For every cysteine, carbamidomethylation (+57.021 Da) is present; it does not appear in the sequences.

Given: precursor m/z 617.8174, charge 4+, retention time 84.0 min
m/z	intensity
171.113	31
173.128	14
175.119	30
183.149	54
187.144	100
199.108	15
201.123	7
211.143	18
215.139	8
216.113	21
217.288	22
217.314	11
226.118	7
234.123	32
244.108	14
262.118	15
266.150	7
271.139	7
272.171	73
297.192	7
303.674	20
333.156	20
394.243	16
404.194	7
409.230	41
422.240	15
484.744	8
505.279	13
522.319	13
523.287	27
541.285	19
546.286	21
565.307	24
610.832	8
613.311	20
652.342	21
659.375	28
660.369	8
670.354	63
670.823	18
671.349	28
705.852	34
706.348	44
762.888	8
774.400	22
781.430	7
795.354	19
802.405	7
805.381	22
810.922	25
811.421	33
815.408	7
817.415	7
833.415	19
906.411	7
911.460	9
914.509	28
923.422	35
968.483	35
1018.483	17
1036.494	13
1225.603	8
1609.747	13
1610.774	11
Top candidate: TINFAAIKPAYNQLQDDFRDK
Conf.: very likely, 90%
Elemental formula: C111H170N30O34
Monoisotopic mass: 2467.2496 Da
Cleavages seen: 6 of 20
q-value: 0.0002
Protein match: Dynamin N-terminal domain-containing protein (SMU_682, Q8DV34)
Protein positions: 616-636
Protein's organism: Streptococcus mutans
Explained peaks:
ion	m/z
a2	187.14
b2	215.14
internal-KPA	297.19
internal-NFA	333.16
internal-NFAA	404.19
y4	565.31
p-H2O^4	613.31
y6	795.35
y13^2	805.38
y7-NH3	906.41
y7	923.42
y8-H2O	1018.48
y8	1036.49
y13	1609.75

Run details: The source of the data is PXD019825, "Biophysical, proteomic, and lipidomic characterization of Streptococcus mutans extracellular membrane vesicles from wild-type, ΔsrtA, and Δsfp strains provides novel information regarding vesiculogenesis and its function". The sample was sourced from Streptococcus mutans serotype C. Bligh and Dyer protein extraction, trypsin/Lys-C digestion, nanoLC on C18 with a 260 min gradient, Q Exactive HF Orbitrap, label-free, data-dependent acquisition. Sample details: material: cytoplasmic membrane; medium: Terleckyj defined medium; genotype: wild type. The peptides come from proteins digested with trypsin. Analysis was carried out on Q Exactive HF.